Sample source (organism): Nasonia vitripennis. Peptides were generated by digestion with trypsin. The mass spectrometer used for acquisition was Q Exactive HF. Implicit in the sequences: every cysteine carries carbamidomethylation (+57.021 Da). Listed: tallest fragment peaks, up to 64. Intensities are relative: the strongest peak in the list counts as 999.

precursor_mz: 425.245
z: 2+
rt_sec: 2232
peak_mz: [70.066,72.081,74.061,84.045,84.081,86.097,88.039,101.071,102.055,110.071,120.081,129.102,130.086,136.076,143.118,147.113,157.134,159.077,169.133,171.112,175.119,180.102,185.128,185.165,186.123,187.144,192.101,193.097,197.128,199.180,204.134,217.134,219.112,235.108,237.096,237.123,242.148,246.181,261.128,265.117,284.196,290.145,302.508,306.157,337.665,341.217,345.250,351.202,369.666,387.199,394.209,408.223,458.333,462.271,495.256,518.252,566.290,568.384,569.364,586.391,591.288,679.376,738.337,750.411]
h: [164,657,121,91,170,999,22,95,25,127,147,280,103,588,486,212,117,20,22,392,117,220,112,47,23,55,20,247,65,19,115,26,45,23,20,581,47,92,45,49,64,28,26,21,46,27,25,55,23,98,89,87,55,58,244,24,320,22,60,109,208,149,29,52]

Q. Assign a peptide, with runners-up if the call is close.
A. VAIASGFGK (99%)

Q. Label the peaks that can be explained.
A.
- 72.081: imm(V)
- 84.081: imm(K-NH3)
- 86.097: imm(L/I)
- 120.081: imm(F)
- 129.102: y(1)-H2O
- 130.086: y(1)-NH3
- 143.118: a(2)
- 147.113: y(1)
- 157.134: int AI-CO
- 159.077: int AS
- 171.112: b(2)
- 185.128: int AI
- 186.123: y(2)-H2O
- 204.134: y(2)
- 284.196: b(3)
- 351.202: y(3)
- 408.223: y(4)
- 495.256: y(5)
- 566.290: y(6)
- 679.376: y(7)
- 750.411: y(8)